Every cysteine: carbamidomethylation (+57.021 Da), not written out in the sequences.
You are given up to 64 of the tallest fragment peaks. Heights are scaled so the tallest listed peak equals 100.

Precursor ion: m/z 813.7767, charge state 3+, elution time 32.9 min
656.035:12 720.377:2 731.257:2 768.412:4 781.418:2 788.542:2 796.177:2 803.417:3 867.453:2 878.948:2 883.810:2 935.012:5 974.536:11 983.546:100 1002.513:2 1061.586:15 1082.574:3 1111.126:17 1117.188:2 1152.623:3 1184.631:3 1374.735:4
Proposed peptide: AM(ox)VGVPPLVWSQTLEAAASRLAR
Reliability: fairly high
Elemental formula: C108H179N31O31S; Matched intensity: 77%; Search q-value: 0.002; Residues whose order the peaks leave open: G4-V5, P7-L8, V9-R23
Matched peaks:
656.035 12 unknown
720.377 2 unknown
731.257 2 unknown
768.412 4 unknown
781.418 2 b(8)
788.542 2 unknown
796.177 2 unknown
803.417 3 unknown
867.453 2 unknown
878.948 2 unknown
883.810 2 unknown
935.012 5 y(17)++
974.536 11 y(18)-H2O++
983.546 100 y(18)++
1002.513 2 unknown
1061.586 15 y(20)++
1082.574 3 unknown
1111.126 17 y(21)++
1117.188 2 unknown
1152.623 3 unknown
1184.631 3 y(22)++
1374.735 4 unknown

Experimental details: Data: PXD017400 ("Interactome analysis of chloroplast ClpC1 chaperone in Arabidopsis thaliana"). The sample derives from Arabidopsis thaliana. In vivo substrate trapping of the chloroplast chaperone CLPC1 in Arabidopsis thaliana. Rosette leaf extracts from plants expressing STREPII-tagged CLPC1 wild type or a Walker B trap mutant were affinity purified and analysed by gel-slice LC-MS/MS to find enriched interactors. Conditions of this sample: material: rosette leaf, StrepTactin affinity eluate. Proteins were cut into peptides with trypsin. Analysis was carried out on Q Exactive.